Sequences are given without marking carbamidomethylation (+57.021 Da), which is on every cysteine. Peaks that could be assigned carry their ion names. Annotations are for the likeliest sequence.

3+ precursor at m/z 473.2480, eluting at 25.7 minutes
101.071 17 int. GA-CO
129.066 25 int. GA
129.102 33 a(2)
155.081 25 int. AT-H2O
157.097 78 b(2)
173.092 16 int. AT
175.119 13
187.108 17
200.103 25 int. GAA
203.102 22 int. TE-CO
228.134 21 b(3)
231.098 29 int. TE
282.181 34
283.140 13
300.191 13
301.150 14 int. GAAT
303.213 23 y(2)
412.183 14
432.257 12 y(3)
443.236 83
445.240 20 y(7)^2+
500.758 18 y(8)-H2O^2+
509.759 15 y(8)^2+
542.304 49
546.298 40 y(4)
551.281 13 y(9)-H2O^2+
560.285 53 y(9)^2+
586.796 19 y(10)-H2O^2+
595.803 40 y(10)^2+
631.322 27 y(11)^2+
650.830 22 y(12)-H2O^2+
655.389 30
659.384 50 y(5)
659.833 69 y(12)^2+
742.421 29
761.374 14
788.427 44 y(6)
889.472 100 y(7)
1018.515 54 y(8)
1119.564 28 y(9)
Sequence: VGAATETELNERK - 0.99
Modified residues: none | Error: +0.9 ppm | Intensity explained: 76% | Bond coverage: 11 of 12 | Taxon: Amycolatopsis mediterranei | Observed mass: 1416.722 Da

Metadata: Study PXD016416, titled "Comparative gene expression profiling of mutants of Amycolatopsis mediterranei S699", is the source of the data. The sample comes from Amycolatopsis mediterranei S699. Conditions of this sample: material: cells. Protein cleavage by trypsin. The instrument was Q Exactive.